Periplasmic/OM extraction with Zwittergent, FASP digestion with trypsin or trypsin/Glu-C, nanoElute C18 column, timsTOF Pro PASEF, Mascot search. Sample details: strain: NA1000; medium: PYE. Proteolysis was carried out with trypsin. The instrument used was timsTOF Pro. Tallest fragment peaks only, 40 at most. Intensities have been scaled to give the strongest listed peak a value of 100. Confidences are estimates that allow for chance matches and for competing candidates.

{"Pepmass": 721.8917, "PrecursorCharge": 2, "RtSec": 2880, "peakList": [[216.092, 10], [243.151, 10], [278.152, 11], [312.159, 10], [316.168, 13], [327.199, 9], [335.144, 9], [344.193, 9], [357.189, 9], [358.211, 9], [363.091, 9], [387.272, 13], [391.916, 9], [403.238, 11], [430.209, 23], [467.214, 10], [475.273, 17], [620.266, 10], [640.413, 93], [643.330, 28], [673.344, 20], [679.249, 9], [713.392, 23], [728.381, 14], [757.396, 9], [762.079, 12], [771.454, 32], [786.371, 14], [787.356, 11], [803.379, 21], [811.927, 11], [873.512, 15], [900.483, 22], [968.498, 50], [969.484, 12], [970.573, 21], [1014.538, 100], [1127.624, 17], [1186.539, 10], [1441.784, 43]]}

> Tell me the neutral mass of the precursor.
1441.769 Da, the result of (m/z minus 1.00728) times 2.

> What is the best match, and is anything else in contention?
LAMLNEMPGVLVR (0.99)

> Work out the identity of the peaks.
* 316.168 = b3+
* 387.272 = y3+
* 430.209 = AMLN internal
* 640.413 = y6+
* 771.454 = y7+
* 803.379 = b7+
* 1014.538 = y9+
* 1127.624 = y10+